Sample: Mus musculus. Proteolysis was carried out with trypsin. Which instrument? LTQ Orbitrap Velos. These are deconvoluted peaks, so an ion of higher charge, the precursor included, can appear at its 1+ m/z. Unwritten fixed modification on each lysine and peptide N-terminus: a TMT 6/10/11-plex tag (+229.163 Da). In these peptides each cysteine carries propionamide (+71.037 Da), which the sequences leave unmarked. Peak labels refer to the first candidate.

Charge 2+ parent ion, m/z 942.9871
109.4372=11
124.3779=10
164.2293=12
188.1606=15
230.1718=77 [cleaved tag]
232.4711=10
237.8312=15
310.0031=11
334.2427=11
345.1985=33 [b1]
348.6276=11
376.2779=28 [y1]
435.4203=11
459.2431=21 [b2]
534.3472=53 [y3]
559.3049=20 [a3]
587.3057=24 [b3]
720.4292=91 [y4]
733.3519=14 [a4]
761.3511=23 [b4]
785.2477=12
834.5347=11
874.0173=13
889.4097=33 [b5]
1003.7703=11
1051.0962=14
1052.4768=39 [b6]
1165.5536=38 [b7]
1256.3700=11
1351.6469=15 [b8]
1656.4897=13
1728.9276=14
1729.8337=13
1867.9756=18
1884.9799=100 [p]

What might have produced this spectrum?
DNQCQYIWGTK
Certainty: high, 99%

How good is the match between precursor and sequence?
Using the theoretical m/z of 942.9876, one obtains an error of -0.5 ppm.

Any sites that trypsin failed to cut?
No site was missed.